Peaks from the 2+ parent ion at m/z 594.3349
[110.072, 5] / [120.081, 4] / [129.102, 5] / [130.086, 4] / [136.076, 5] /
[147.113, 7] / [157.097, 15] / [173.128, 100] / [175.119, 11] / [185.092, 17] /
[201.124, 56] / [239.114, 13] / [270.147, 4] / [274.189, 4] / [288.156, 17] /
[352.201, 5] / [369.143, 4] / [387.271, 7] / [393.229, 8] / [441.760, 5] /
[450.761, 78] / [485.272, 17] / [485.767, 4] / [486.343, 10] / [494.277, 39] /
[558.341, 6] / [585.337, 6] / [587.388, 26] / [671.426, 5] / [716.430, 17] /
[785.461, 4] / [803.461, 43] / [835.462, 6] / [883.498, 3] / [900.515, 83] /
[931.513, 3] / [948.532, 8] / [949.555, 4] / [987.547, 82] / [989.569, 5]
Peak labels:
173.13 a2
900.52 y8
987.55 y9
450.76 y8²⁺
201.12 b2
803.46 y7
494.28 y9²⁺
587.39 y5
185.09 int(SP)
716.43 y6
485.27 y9-H2O²⁺
288.16 b3
157.10 int(SP-CO)
175.12 y1
486.34 y4
393.23 y7-H2O²⁺
387.27 y3
441.76 y8-H2O²⁺
274.19 y2
270.15 b3-H2O
485.77 y9-NH3²⁺
Leading candidate: SISPSETVIVR (prob. 0.99)
Mods: none
Elemental formula: C51H90N14O18
Calculated monoisotopic mass: 1186.6558 Da
Precursor error: -0.4 ppm
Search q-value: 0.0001
Order taken from the database: S1-I2

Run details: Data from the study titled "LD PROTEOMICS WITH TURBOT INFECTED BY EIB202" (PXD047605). The sample was obtained from Scophthalmus maximus. The sample: material: liver lipid droplets; time: 48 hours post-injection; treatment: PBS injection (control). Proteins were cut into peptides with trypsin. The instrument in this experiment was Q Exactive HF; ions were fragmented by HCD.